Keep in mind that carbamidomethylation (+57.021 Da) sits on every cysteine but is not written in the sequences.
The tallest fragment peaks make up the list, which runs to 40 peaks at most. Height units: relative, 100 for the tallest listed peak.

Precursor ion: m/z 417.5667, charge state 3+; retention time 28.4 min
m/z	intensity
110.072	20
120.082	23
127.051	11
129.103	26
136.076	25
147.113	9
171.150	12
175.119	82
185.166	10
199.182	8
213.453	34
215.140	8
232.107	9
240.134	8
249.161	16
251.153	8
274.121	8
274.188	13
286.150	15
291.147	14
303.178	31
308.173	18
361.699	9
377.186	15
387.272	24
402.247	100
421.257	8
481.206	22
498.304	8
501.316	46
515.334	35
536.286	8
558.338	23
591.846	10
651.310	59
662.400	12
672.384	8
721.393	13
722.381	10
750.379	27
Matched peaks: y1 at 175.119, y2 at 303.178, y3 at 402.247, y4 at 501.316, b3 at 308.173, b4 at 421.257, b5 at 536.286, b6 at 651.310, b7 at 750.379, y2-NH3 at 286.150, a7 at 722.381, internal HL at 251.153, internal HLDD at 481.206, imm(H) at 110.072
Assignment: AVHLDDVVVQR (prob. 0.99)
Formula: C54H91N17O17
Monoisotopic mass: 1249.6779 Da
Precursor error: +0.3 ppm
Explained intensity: 54%
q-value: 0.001
Precursor neutral mass: 1249.678 Da
Order not shown by the fragments: A1-H3

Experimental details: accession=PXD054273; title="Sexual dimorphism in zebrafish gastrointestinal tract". The analysed material came from Danio rerio. The sample: material: gastrointestinal tract. The protein sample was treated with trypsin for digestion. Measured on Q Exactive HF (HCD).